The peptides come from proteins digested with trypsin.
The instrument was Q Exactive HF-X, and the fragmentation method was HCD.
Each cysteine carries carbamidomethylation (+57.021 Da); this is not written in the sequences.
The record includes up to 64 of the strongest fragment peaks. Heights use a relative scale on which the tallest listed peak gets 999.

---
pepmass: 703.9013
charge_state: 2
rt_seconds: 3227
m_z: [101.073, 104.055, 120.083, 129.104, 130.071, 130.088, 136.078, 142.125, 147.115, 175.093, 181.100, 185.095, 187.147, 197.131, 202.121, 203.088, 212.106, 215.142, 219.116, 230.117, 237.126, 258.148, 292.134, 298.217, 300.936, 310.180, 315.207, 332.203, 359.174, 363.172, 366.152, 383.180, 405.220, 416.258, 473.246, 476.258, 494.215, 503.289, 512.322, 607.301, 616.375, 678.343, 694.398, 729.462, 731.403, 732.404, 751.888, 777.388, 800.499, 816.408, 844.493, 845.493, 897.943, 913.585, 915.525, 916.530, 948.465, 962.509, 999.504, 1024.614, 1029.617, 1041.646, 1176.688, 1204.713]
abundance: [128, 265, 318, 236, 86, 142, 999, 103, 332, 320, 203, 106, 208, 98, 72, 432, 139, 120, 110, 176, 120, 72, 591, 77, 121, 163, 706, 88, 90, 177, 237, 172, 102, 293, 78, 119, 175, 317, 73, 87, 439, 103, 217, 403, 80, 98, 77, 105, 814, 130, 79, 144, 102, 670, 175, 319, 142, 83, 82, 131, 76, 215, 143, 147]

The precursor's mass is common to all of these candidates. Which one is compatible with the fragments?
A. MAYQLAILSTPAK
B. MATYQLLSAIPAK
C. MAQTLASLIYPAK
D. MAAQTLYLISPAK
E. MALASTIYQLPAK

Choice A, MAYQLAILSTPAK. Counting the matched b and y ions gives 14 for A, 4 for B, 4 for C, 4 for D and 4 for E.

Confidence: 0.99
Peaks accounted for: {"101.07": "immonium Q", "104.06": "immonium M", "129.10": "y1-H2O", "130.09": "y1-NH3", "136.08": "immonium Y", "147.12": "y1", "175.09": "a2", "203.09": "b2", "292.13": "int YQ", "298.22": "int LAI", "315.21": "y3", "363.17": "int AYQ", "366.15": "b3", "405.22": "int YQL", "416.26": "y4", "476.26": "int AYQL", "494.22": "b4", "503.29": "y5", "512.32": "y10-H2O^2", "607.30": "b5", "616.38": "y6", "678.34": "b6", "729.46": "y7", "800.50": "y8", "913.59": "y9", "1024.61": "y10-NH3", "1041.65": "y10", "1204.71": "y11"}